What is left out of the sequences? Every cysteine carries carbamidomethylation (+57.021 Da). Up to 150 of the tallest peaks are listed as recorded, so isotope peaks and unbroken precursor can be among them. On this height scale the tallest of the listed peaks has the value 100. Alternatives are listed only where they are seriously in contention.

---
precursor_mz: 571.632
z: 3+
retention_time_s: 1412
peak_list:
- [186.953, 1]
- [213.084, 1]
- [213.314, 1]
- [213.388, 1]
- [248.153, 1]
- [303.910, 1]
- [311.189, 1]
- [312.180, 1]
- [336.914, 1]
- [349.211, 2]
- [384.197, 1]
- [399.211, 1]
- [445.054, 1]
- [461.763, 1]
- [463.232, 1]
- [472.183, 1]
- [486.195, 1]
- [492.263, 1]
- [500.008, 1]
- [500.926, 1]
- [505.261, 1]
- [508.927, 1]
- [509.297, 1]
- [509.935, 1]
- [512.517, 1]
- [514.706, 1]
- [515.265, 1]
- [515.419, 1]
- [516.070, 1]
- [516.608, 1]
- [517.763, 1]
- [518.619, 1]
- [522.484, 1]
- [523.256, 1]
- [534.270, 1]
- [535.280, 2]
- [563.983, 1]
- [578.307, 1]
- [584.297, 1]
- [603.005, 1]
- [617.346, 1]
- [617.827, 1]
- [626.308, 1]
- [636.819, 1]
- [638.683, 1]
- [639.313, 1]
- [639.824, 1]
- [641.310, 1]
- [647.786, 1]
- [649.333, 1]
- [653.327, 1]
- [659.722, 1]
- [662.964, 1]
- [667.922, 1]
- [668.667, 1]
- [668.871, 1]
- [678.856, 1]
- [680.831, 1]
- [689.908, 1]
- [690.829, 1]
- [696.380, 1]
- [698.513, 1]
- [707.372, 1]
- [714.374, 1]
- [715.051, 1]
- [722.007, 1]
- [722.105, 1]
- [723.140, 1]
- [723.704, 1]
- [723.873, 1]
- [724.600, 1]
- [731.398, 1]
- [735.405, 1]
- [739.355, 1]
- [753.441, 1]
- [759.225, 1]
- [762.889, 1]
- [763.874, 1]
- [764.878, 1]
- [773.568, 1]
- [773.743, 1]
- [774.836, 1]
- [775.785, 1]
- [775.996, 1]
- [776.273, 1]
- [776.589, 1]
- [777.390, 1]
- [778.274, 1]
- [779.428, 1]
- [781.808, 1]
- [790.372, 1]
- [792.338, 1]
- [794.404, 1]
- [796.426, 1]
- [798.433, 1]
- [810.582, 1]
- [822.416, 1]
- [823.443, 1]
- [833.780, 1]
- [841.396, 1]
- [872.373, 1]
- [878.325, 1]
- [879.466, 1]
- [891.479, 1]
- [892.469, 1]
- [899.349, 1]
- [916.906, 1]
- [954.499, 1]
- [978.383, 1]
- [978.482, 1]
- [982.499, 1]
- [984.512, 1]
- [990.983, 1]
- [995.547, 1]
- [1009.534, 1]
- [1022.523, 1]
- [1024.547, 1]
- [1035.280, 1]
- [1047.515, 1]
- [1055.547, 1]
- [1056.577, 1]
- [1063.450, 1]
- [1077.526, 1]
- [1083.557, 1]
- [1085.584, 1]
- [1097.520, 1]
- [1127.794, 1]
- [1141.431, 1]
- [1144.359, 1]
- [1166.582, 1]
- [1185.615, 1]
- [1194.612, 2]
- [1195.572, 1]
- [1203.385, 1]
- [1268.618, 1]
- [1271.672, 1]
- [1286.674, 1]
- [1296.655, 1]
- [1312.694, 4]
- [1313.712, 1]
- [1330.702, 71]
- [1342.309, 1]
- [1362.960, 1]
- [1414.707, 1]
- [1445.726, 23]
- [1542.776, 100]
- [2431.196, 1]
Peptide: GLPDPGRPTSVTWTTK
ID confidence: 90%
Mods: none
Theoretical neutral mass: 1711.8893 Da
Bond coverage: 7 of 15
From protein: FAD/NAD(P)-binding domain-containing protein (PDIGIT_LOCUS13731, A0A9W4XWA4)
Location: 150-165
Organism: Periconia digitata
Neutral mass: 1711.874 Da
Fragment ions: y14 at 1542.776; y12 at 1330.702; y13 at 1445.726; y12-H2O at 1312.694; y4 at 535.280; y3 at 349.211; y14-H2O^2+ at 762.889; b9 at 891.479; y13-H2O^2+ at 714.374; y7 at 822.416; y6 at 735.405; int PD at 213.084; int PDPGR at 523.256; b10 at 978.482

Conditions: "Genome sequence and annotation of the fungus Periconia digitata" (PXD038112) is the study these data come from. Derived from Periconia digitata. Recorded for this sample: strain: Y3 (CNCM I-4278); material: mycelium. Protease used: trypsin. Instrument: timsTOF Pro.